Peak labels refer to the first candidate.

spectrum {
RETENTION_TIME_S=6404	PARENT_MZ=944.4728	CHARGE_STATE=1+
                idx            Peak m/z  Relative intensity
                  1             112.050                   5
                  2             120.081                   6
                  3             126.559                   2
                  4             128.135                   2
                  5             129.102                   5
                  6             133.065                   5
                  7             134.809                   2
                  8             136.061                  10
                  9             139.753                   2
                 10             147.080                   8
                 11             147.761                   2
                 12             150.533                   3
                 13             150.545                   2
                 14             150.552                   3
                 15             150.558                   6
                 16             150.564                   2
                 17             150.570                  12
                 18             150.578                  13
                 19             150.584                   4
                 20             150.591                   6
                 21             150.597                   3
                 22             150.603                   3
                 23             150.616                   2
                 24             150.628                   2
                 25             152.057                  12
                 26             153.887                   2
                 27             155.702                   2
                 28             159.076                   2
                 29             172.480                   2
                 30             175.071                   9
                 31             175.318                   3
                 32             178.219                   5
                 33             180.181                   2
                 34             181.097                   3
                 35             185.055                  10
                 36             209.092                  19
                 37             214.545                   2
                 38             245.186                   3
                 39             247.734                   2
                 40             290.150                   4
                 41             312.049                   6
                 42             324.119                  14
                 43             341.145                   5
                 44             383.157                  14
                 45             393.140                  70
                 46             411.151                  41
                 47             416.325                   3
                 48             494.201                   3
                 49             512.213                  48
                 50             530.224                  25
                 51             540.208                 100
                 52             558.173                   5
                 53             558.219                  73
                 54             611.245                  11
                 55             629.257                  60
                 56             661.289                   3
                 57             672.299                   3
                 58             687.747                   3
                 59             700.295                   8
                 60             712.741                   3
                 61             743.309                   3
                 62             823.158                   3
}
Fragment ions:
245.186 y2+ +LL
209.092 b2+ +(pyro)-QP
324.119 b3+ +D
411.151 b4+ +S
558.219 b5+ +F
629.257 b6+ +A
700.295 b7+ +A
393.140 b4-H2O+
540.208 b5-H2O+
611.245 b6-H2O+
181.097 a2+
383.157 a4+
530.224 a5+
672.299 a7+
290.150 internal FAA
120.081 imm(F)
Candidate: (pyro)-QPDSFAALL
Probability correct: 0.99
Runners-up: none
Mods: cyclisation to pyroglutamate on the N-terminus; Intensity explained: 65%; Backbone bonds with an ion: 6 of 8; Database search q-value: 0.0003; Neutral mass: 943.466 Da

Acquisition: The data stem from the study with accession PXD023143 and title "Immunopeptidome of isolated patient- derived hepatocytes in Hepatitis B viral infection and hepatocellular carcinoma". Taxonomy: Homo sapiens. Conditions of this sample: extract: HLA-I bound peptides (immunoprecipitation). No protease step here; the peptides were measured undigested. MS/MS on Orbitrap Fusion Lumos, fragmentation by HCD.